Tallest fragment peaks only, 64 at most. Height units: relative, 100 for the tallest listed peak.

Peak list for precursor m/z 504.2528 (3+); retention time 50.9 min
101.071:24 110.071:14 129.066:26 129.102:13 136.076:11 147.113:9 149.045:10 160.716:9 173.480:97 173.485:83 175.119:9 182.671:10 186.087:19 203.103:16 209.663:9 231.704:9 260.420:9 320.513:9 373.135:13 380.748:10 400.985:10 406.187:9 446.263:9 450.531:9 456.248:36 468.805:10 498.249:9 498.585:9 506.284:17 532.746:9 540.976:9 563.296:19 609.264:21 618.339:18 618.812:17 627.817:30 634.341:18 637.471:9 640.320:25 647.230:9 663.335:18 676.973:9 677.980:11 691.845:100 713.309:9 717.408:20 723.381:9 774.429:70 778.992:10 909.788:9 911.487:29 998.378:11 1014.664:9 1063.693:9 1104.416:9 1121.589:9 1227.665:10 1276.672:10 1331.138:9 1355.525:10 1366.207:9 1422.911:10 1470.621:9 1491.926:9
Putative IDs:
#1 GAGAEDVHGVIVC[+57.0215]AR, 99%
Modifications: carbamidomethylation on C13
Molecular formula: C62H103N21O21S
Precursor error: +0.5 ppm
Bond coverage: 10 of 14
From protein: Uncharacterized protein (CHLRE_06g278261v5, A8J8V1)
Protein positions: 255-269
Precursor neutral mass: 1509.737 Da
Order not shown by the fragments: G1-A2, D6-V7, I11-V12, C13-A14
Peak assignments: a2 (101.071), immonium H (110.071), b2 (129.066), y1 (175.119), b3 (186.087), int(GAED) (373.135), y3 (406.187), y8^2 (456.248), precursor-H2O^3 (498.249), precursor-H2O^3 M+1 (498.585), y10^2 (563.296), y5 (618.339), y11-H2O^2 (618.812), y11^2 (627.817), y12^2 (663.335), y13^2 (691.845), y6 (717.408), y7 (774.429), y8 (911.487)

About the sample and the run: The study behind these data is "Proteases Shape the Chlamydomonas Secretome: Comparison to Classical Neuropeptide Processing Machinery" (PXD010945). The sample under study is from Chlamydomonas reinhardtii. Recorded for this sample: material: soluble secretome of mating gametes; extract: SDS-PAGE gel slice, tryptic digest. Protease used: trypsin. Instrument used: Orbitrap Fusion. Fragmentation used: HCD.